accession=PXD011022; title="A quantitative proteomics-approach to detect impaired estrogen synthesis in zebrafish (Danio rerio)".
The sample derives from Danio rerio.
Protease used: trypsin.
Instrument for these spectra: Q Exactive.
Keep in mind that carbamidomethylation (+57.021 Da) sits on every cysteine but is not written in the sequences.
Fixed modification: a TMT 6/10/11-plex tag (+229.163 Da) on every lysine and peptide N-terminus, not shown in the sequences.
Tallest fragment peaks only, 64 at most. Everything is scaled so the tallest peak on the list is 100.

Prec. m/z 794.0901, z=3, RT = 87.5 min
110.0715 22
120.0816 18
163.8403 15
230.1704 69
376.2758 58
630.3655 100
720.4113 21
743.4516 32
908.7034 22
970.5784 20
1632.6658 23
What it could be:
1. VSVDIINFGEEEVNTEK, good
Modifications: only the fixed ones | Calculated monoisotopic mass: 2379.2575 Da | Intensity explained: 79% | Cleavages seen: 5 of 16 | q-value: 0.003 | Source protein: 26S proteasome non-ATPase regulatory subunit 4 (psmd4b, Q561Y1) | Protein's organism: Danio rerio | Observed mass: 2379.248 Da | Order not fixed by the main ion series: V1-D4, I6-N7, F8-V13, N14-E16
Matched peaks: 120.0816 is immonium F | 230.1704 is tag ion | 376.2758 is y1 | 630.3655 is b4 | 720.4113 is y4 | 743.4516 is b5 | 970.5784 is b7